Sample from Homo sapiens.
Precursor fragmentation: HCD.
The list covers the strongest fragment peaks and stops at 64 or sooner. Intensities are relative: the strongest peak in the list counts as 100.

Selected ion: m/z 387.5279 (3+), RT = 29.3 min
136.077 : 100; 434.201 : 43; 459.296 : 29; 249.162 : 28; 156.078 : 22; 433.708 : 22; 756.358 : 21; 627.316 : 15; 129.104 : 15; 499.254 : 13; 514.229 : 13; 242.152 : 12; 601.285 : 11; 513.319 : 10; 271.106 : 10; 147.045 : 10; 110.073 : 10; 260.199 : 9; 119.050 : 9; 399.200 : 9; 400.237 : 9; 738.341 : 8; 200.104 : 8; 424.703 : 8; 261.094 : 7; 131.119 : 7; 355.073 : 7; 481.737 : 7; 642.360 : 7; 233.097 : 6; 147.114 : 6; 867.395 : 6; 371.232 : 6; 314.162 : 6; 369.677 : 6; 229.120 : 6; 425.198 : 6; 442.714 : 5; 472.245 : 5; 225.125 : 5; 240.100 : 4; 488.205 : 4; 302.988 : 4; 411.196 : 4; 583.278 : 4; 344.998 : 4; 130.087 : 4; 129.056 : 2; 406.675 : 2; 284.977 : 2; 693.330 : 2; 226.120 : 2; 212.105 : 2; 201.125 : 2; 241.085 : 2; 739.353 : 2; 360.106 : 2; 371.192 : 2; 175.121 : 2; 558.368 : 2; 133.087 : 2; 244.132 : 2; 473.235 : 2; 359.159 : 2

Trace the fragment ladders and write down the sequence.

Charge 3+ and m/z 387.5279 put the neutral mass of the precursor at 1159.562 Da.

With water plus a proton (19.018) as the starting point, the y ladder from the C-terminus reads:
y1 156.078: +137.060 = H
y2 271.106: +115.028 = D
y3 399.200: +128.094 = K
y4 514.229: +115.029 = D
y5 627.316: +113.087 = L/I
y6 756.358: +129.042 = E
What is left from the last y ion to MH+: 404.21 = residues left unassigned

These singly charged ions give only part of the sequence: [404.21]ELDKDH. Mass does not tell L from I, so L stands for either.

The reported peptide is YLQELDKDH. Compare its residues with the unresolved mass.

- YLQ: calculated 404.206, observed 404.21
The peptide's calculated mass is 1159.551 Da.

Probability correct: 0.99
Assignments:
156.078  y1
271.106  y2
399.200  y3
200.104  y3^2
514.229  y4
627.316  y5
314.162  y5^2
756.358  y6
442.714  y7^2
499.254  y8^2
738.341  y6-H2O
369.677  y6-H2O^2
867.395  y7-NH3
433.708  y7-H2O^2
434.201  y7-NH3^2
249.162  a2
201.125  LD-CO internal
229.120  LD internal
242.152  LQ internal
244.132  DK internal
359.159  DKD internal
472.245  LDKD internal
110.073  immonium H
136.077  immonium Y